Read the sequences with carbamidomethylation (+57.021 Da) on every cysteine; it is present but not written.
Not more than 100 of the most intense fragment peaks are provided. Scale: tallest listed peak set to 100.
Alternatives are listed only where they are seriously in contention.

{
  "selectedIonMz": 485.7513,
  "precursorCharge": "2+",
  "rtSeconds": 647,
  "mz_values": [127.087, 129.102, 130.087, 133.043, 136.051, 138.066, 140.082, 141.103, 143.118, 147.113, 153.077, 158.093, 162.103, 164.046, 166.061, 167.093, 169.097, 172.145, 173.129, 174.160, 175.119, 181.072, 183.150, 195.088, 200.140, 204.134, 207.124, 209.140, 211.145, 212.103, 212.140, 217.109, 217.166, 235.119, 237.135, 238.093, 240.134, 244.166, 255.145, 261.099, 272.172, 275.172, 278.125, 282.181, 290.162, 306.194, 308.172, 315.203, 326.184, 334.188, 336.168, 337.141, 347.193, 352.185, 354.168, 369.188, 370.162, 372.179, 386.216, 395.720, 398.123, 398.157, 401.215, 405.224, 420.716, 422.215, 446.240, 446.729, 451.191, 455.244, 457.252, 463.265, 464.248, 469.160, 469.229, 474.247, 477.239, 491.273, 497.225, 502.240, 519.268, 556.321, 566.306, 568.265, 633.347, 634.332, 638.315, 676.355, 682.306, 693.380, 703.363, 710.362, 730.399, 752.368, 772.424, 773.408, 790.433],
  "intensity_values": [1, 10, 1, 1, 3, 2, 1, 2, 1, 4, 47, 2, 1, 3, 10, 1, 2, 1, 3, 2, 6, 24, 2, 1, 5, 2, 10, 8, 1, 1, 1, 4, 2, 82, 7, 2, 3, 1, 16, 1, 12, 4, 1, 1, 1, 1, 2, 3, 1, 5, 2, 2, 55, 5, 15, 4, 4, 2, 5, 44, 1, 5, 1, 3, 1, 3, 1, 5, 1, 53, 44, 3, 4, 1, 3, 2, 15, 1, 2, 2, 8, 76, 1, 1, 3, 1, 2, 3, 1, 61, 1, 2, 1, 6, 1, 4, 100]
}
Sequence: (carb)-HPHVANPR - 0.99
Formula: C41H63N17O11; Calculated monoisotopic mass: 969.4893 Da; Measured neutral mass: 969.488 Da
Identified fragments:
175.12 y1
272.17 y2
386.22 y3
457.25 y4
556.32 y5
693.38 y6
347.19 y6²⁺
790.43 y7
395.72 y7²⁺
181.07 b1
278.13 b2
158.09 y1-NH3
255.15 y2-NH3
369.19 y3-NH3
676.36 y6-NH3
773.41 y7-NH3
682.31 b6-NH3
153.08 a1
477.24 prec-NH3²⁺
207.12 internal-PH-CO
209.14 internal-HV-CO
212.10 internal-NP
235.12 internal-PH
237.14 internal-HV
308.17 internal-HVA
334.19 internal-PHV
405.22 internal-PHVA
422.22 internal-HVAN
519.27 internal-PHVAN

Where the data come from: The origin of the sample is Homo sapiens. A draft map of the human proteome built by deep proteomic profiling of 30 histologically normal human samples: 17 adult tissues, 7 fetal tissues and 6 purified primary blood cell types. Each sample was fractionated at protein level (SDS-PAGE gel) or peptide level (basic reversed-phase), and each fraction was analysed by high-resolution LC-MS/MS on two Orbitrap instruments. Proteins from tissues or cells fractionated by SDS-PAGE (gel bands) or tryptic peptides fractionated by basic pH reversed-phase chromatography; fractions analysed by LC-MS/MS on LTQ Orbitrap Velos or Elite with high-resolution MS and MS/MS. Experimental condition: clinical group: histologically normal; time: adult; material: monocytes; extract: basic reversed-phase peptide fractionation; method: basic reversed-phase fractionation, LTQ Orbitrap Elite; fraction: 12. The proteins had been digested by trypsin. Fragmentation type: HCD.